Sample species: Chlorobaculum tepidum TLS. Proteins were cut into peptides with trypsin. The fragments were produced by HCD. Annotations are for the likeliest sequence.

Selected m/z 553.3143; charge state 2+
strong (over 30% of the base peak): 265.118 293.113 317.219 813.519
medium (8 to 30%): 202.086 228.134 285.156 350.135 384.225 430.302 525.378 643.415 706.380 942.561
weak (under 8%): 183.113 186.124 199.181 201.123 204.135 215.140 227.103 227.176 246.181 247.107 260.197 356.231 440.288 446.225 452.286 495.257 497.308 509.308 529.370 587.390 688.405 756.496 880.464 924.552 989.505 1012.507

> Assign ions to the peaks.
int(LN) = 228.134, y2 = 260.197, a2 = 265.118, int(GLN) = 285.156, b2 = 293.113, y3 = 317.219, b3 = 350.135, int(GLNV) = 384.225, y4 = 430.302, int(LNVI) = 440.288, y5 = 529.370, y6 = 643.415, y7 = 756.496, y8 = 813.519, y9-18 = 924.552, y9 = 942.561

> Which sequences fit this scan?
YEGLNVIGLK, probability 0.99

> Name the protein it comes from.
Acyl-[acyl-carrier-protein]--UDP-N-acetylglucosamine O-acyltransferase (lpxA, Q8KAZ0), residues 190 to 199.

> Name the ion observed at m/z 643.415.
m/z 643.415 is assigned as y6, that is, the last 6 residues (NVIGLK), charge 1+.

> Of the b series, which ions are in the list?
b2 and b3.